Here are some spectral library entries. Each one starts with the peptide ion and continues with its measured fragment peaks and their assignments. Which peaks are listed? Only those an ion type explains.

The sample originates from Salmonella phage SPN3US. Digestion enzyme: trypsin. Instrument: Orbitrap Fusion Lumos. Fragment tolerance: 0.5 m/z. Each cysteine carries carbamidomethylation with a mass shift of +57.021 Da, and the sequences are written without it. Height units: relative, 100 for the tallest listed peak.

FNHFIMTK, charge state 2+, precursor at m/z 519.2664
104.1	12	imm. M
110.1	59	imm. H
129.1	91	y(1)-H2O
147.1	86	y(1)
230.1	28	y(2)-H2O
245.1	35	b(2)-NH3
248.1	100	y(2)
262.0	25	b(2)
379.2	56	y(3)
381.1	36	b(3)-H2O
382.1	52	b(3)-NH3
388.7	80	y(6)^2
399.2	85	b(3)
445.7	41	y(7)^2
492.3	42	y(4)
493.2	15	y(4)+i
510.6	41	precursor-H2O^2
529.2	48	b(4)-NH3
546.2	37	b(4)
621.3	8	y(5)-H2O
631.3	12	a(5)
639.4	82	y(5)
642.3	30	b(5)-NH3
643.3	11	b(5)-NH3+i
659.3	50	b(5)
758.3	8	y(6)-H2O
773.3	6	b(6)-NH3
776.3	64	y(6)
790.3	15	b(6)
890.4	12	y(7)
Assignment confidence: confident

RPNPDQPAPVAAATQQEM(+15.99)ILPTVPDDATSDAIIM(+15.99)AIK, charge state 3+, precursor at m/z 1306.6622
254.2	44	b(2)
368.2	40	b(3)
478.2	32	y(4)
487.2	17	b(9)^2
572.3	24	b(11)^2
580.2	75	b(5)
581.3	26	b(5)+i
591.3	48	y(5)
592.3	18	y(5)+i
607.7	22	b(12)^2
643.4	24	b(13)^2
708.4	75	b(6)
709.2	24	b(6)+i
738.9	24	y(14)^2
758.2	22	b(15)^2 or y(7)-NH3
775.4	31	y(7)
876.4	100	b(8)
877.5	61	b(8)+i
886.4	78	b(17)^2
960.2	84	b(18)^2
977.5	18	y(9)
1016.5	23	b(19)^2
1044.5	21	a(10)
1072.5	66	b(10)
1143.5	36	b(11)
1144.5	19	b(11)+i
1214.5	21	b(12)
1285.6	31	b(13)
1476.6	40	y(14)
1477.5	19	y(14)+i
Assignment confidence: confident

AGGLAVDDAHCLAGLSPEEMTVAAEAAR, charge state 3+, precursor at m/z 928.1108
110.0	100	imm. H
129.1	28	b(2)
175.2	51	y(1)
271.2	28	a(4)
299.2	27	b(4)
317.2	23	y(3)
370.3	29	b(5)
517.3	40	y(5)
588.3	61	y(6)
681.3	27	b(8)-H2O or y(13)^2
687.4	48	y(7)
788.4	66	y(8)
919.4	85	y(9)
920.3	47	y(9)+i
1048.5	31	y(10)
1274.5	57	y(12)
Assignment confidence: confident